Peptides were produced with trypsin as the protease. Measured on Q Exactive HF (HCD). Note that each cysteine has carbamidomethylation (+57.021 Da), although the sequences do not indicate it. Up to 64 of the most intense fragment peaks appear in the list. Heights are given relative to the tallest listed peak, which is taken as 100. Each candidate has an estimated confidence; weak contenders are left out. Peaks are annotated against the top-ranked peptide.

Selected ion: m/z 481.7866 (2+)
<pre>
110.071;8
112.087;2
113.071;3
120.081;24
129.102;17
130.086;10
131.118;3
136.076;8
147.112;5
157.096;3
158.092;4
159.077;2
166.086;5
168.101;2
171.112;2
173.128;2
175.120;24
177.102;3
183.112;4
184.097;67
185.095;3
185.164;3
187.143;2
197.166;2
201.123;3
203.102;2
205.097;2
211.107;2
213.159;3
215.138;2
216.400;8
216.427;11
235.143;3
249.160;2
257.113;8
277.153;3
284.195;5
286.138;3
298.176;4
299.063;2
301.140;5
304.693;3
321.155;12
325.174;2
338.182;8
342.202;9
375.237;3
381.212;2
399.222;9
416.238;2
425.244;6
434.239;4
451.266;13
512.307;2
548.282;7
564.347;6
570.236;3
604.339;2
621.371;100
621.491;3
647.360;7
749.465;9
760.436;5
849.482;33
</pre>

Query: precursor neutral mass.
The expression (m/z − 1.00728) × 2 evaluates to 961.559 Da.

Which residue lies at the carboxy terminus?
That is arginine (R).

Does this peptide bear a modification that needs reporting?
Yes, specifically succinylation on K2.

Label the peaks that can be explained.
175.12 y1 +R; 338.18 y2 +Y; 451.27 y3 +L; 564.35 y4 +I; 621.37 y5 +G; 849.48 y6 +K[+100.0160]; 425.24 y6(2+); 342.20 b2 +IK[+100.0160]; 399.22 b3 +G; 512.31 b4 +I; 158.09 y1-17; 321.16 y2-17; 434.24 y3-17; 604.34 y5-17; 325.17 b2-17; 381.21 b3-18; 171.11 int GI; 249.16 int LY-28; 277.15 int LY; 284.20 int GIL; 286.14 int K[+100.0160]G; 112.09 imm R-17; 136.08 imm Y

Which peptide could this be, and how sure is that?
IK[+100.0160]GILYR [0.99]

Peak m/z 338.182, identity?
m/z 338.182 is due to y2, that is, the last 2 residues (YR), charge 1+.

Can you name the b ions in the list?
b2, b3 and b4.